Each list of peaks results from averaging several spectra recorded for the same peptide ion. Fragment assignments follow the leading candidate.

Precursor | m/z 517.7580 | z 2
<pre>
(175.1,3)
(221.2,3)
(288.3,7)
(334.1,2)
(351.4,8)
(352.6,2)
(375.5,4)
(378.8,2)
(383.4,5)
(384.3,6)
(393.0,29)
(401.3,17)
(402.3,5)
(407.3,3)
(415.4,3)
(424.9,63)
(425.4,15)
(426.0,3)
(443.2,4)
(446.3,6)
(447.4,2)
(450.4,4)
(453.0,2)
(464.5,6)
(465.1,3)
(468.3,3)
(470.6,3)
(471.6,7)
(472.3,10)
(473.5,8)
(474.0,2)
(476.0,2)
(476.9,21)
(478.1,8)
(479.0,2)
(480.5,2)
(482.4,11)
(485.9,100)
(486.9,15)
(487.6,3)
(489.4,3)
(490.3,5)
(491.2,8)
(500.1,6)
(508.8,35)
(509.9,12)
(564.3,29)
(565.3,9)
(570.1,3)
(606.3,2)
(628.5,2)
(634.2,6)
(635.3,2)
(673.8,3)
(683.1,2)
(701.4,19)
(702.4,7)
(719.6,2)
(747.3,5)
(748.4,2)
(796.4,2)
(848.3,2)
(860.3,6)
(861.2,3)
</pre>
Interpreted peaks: 175.1 (y1 +R), 288.3 (y2 +I), 401.3 (y3 +I), 564.3 (y4 +Y), 701.4 (y5 +H), 424.9 (y6^2 +M[+15.9949]), 482.4 (y7^2 +D), 334.1 (b3 +ADM[+15.9949]), 634.2 (b5 +HY), 747.3 (b6 +I), 860.3 (b7 +I), 384.3 (y3-NH3), 443.2 (a4), 508.8 (prec-H2O^2), 402.3 (y3 M+1), 565.3 (y4 M+1), 635.3 (b5 M+1), 702.4 (y5 M+1), 748.4 (b6 M+1), 861.2 (b7 M+1)
Call: ADM[+15.9949]HYIIR
Conf.: 99%
Competing matches: none found
Formula: C45H71N13O13S
Monoisotopic mass: 1033.5015 Da
Share of listed intensity explained: 42%
Cleavages seen: 7 of 7
Protein: Peptidase T (pepT, P29745)
Position in protein: 273-280
Order not shown by the fragments: none

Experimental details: The material is from Escherichia coli. Peptide fragmentation: CID. MS2 resolution: low (0.5 m/z tolerance).